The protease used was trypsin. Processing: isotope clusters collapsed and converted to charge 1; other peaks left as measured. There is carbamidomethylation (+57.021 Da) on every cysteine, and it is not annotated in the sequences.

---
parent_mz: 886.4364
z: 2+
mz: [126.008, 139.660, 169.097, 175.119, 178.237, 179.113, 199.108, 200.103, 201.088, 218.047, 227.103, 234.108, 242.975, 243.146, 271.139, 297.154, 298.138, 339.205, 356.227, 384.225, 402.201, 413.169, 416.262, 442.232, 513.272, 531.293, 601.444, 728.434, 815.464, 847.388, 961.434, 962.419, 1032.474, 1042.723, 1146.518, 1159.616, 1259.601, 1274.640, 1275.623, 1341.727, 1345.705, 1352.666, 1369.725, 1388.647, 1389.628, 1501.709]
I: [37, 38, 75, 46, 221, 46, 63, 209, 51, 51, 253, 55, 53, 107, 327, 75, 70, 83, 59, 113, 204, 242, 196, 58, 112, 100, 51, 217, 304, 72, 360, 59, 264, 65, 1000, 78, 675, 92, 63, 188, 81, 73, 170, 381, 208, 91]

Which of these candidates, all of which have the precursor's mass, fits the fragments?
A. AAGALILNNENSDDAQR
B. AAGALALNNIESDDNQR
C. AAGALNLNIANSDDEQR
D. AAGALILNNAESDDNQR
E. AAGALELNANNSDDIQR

Candidate E.

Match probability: 90%
Peak labels: 175.119 y1 +R, 416.262 y3 +IQ, 531.293 y4 +D, 847.388 y7 +NSD, 961.434 y8 +N, 1032.474 y9 +A, 1146.518 y10 +N, 1259.601 y11 +L, 1388.647 y12 +E, 1501.709 y13 +L, 200.103 b3 +AAG, 271.139 b4 +A, 384.225 b5 +L, 513.272 b6 +E, 243.146 a4, 356.227 a5